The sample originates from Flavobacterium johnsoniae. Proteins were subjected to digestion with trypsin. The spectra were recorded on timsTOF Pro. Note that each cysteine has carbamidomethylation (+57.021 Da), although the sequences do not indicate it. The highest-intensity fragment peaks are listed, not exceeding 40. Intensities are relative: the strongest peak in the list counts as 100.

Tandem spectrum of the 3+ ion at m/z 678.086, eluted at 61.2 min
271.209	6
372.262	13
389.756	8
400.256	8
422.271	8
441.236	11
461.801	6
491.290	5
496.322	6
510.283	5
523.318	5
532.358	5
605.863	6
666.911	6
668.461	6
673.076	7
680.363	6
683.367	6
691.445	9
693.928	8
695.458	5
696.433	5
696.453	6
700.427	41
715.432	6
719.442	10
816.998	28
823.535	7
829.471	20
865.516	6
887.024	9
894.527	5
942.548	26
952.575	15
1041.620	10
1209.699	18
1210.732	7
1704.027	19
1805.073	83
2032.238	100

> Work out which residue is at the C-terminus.
That is lysine (K).

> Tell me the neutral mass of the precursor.
2031.236 Da = 3 × (m/z − 1.00728).

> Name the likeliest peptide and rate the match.
- KVTAPVVKPAVIEPITEIK (firm, 99%)

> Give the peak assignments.
mz,ion
372.262,a4
400.256,b4
441.236,internal EPIT
496.322,b10^2
666.911,b13^2
695.458,b7
700.427,y6
715.432,b14^2
816.998,y15^2
823.535,b8
829.471,y7
887.024,b17^2
894.527,y17-NH3^2
942.548,y8
952.575,y18^2
1041.620,y9
1209.699,y11
1704.027,y16
1805.073,y17
2032.238,precursor

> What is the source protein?
Uncharacterized protein (SAMN05444388_102164, A0A1M5ILU5), residues 90 to 108.